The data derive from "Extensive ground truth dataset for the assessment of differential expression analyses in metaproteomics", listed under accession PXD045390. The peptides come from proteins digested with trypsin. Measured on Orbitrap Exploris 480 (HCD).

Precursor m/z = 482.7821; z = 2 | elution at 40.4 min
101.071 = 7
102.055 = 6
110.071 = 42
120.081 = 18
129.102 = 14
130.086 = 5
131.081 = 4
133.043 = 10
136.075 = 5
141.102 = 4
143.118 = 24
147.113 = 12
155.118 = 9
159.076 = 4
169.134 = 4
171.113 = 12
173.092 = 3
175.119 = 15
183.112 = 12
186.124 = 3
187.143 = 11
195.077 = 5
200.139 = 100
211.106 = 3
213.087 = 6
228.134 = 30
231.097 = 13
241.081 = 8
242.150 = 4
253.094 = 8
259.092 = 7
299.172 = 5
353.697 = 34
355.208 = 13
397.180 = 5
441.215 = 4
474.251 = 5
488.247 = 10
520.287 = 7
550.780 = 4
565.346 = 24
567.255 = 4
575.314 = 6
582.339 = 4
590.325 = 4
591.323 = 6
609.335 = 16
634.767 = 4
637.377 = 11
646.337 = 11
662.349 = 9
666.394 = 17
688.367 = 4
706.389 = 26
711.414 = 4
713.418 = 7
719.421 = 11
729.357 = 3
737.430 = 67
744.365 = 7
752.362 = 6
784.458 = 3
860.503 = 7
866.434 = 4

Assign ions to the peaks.
y1 +K at 147.113, y3 +HA at 355.208, y5 +PI at 565.346, y6 +T at 666.394, y7 +A at 737.430, b2 +NI at 228.134, b3 +A at 299.172, y1-H2O at 129.102, y1-NH3 at 130.086, y7-H2O at 719.421, b2-NH3 at 211.106, a2 at 200.139, int. AT at 173.092, imm(H) at 110.071

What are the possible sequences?
NIATPIHAK
Reliability: confident
Next best: none in contention

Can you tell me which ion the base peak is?
The signal at m/z 200.139 is annotated a2: the first 2 residues (NI), charge 1+, minus CO.

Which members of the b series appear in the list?
b2 and b3.

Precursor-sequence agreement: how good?
Since the calculated m/z is 482.7824, the error works out to -0.5 ppm.